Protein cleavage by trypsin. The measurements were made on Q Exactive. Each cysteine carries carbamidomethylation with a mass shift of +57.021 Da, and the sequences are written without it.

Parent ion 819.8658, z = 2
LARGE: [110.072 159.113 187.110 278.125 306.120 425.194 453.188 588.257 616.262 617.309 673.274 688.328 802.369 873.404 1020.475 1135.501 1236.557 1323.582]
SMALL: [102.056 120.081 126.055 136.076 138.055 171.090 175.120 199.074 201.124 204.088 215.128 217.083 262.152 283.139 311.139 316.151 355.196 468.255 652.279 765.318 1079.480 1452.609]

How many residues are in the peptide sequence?
Length: 15 residues.

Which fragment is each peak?
y1 +R 175.120
y2 +S 262.152
y6 688.328
y7 +N 802.369
y8 +A 873.404
y9 +F 1020.475
y10 +D 1135.501
y11 +T 1236.557
y12 +S 1323.582
y13 +E 1452.609
b2 +SV 187.110
b3 +E 316.151
a2 159.113
internal-NAP 283.139
E immonium 102.056
F immonium 120.081

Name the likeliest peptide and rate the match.
SVESTDFANAPEESR (near certain)

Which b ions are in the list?
b2 and b3.

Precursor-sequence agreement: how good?
By calculation the m/z is 819.8657, which means an error of +0.1 ppm.